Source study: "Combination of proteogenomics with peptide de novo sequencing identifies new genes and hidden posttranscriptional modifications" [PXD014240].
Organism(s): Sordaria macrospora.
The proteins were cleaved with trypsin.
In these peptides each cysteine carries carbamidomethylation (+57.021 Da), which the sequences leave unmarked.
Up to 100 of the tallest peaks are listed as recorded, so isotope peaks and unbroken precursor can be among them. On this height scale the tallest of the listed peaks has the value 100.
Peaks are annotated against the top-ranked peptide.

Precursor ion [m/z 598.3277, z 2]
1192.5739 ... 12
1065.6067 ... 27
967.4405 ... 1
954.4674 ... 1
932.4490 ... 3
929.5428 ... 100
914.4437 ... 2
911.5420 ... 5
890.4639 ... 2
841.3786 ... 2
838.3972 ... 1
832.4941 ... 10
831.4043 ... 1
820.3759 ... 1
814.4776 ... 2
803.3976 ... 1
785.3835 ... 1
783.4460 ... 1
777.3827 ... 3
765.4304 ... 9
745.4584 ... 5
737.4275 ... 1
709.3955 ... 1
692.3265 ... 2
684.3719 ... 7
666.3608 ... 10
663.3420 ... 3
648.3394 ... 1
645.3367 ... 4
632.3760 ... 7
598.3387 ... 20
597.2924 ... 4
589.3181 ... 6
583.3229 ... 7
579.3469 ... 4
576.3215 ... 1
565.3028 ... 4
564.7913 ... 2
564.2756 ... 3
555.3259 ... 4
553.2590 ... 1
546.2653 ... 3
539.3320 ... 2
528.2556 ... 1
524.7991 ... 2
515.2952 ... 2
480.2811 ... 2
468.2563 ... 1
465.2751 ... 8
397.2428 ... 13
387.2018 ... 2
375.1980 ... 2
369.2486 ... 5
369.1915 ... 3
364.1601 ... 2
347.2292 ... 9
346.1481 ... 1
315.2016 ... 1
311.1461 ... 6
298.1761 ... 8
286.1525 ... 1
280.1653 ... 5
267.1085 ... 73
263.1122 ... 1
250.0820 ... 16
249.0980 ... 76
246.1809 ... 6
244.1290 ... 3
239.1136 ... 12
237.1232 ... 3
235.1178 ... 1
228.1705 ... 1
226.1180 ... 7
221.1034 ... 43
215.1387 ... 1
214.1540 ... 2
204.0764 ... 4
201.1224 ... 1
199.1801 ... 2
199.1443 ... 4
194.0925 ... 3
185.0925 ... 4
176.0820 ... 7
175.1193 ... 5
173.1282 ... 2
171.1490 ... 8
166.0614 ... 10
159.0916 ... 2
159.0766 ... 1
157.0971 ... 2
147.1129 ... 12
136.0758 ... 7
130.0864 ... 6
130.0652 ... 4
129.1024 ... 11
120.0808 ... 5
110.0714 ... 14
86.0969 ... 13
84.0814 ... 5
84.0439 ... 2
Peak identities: 147.11 (y1 +K) | 246.18 (y2 +V) | 347.23 (y3 +T) | 632.38 (y5 +VW) | 745.46 (y6 +L) | 832.49 (y7 +S) | 929.54 (y8 +P) | 465.28 (y8++) | 267.11 (b2 +EH) | 364.16 (b3 +P) | 564.28 (b5 +SL) | 663.34 (b6 +V) | 129.10 (y1-H2O) | 130.09 (y1-NH3) | 228.17 (y2-H2O) | 515.30 (y4-H2O) | 814.48 (y7-H2O) | 911.54 (y8-H2O) | 524.80 (y9-H2O++) | 249.10 (b2-H2O) | 346.15 (b3-H2O) | 546.27 (b5-H2O) | 645.34 (b6-H2O) | 239.11 (a2) | 589.32 (prec-H2O++) | 157.10 (internal PS-CO) | 173.13 (internal SL-CO) | 185.09 (internal PS) | 201.12 (internal SL) | 235.12 (internal HP) | 280.17 (internal PSL-H2O) | 286.15 (internal VW) | 298.18 (internal PSL) | 369.19 (internal VWT-H2O) | 387.20 (internal VWT) | 397.24 (internal PSLV) | 583.32 (internal PSLVW) | 684.37 (internal PSLVWT) | 84.04 (immonium E-H2O) | 84.08 (immonium K-NH3) | 86.10 (immonium L/I) | 110.07 (immonium H) | 159.09 (immonium W)
Possible sequences: {"EHPSLVWTVK": "almost certain, 99%"}
PTMs: none | Elemental formula: C56H86N14O15 | Precursor mass error: +1.0 ppm | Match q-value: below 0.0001 | Species: Sordaria macrospora